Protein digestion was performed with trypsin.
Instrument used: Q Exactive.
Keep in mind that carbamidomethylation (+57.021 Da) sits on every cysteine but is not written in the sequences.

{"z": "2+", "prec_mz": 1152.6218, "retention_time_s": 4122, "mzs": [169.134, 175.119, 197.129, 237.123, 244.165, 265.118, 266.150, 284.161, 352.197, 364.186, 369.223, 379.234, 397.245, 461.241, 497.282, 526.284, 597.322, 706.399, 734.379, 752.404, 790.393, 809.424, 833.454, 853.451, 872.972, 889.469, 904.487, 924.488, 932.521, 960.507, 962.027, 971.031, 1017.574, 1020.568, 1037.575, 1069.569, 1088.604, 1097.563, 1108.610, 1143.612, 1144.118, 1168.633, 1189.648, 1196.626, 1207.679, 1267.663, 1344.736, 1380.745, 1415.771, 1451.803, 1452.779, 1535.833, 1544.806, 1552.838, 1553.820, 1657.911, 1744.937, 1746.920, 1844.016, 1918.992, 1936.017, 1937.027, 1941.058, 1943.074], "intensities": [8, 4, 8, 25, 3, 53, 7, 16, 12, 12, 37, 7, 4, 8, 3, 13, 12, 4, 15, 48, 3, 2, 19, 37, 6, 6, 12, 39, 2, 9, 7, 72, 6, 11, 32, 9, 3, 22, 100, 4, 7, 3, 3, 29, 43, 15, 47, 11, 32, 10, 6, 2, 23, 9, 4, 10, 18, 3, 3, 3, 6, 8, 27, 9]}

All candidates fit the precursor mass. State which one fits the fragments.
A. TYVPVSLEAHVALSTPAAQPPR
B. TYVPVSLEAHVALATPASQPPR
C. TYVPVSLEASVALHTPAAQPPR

Choice B (TYVPVSLEAHVALATPASQPPR).

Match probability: 99%
Explained peaks: 175.119 is y1+ +R; 369.223 is y3+ +PP; 497.282 is y4+ +Q; 752.404 is y7+ +PAS; 853.451 is y8+ +T; 924.488 is y9+ +A; 1037.575 is y10+ +L; 1108.610 is y11+ +A; 1207.679 is y12+ +V; 1344.736 is y13+ +H; 1415.771 is y14+ +A; 1544.806 is y15+ +E; 1657.911 is y16+ +L; 1744.937 is y17+ +S; 872.972 is y17++; 1844.016 is y18+ +V; 1941.058 is y19+ +P; 971.031 is y19++; 1020.568 is y20++ +V; 265.118 is b2+ +TY; 364.186 is b3+ +V; 461.241 is b4+ +P; 889.469 is b8+; 960.507 is b9+ +A; 1097.563 is b10+ +H; 1196.626 is b11+ +V; 1267.663 is b12+ +A; 1380.745 is b13+ +L; 1451.803 is b14+ +A; 1552.838 is b15+ +T; 904.487 is b18++ +PAS; 1936.017 is b19+ +Q; 352.197 is y3-NH3+; 962.027 is y19-H2O++; 1918.992 is b19-NH3+; 237.123 is a2+; 1069.569 is a10+; 1168.633 is a11+; 1143.612 is precursor-H2O++; 1144.118 is precursor-NH3++; 169.134 is VP-CO internal; 197.129 is VP internal; 266.150 is PVS-H2O internal; 284.161 is PVS internal; 397.245 is PVSL internal; 526.284 is PVSLE internal; 597.322 is PVSLEA internal; 1937.027 is b19+ 13C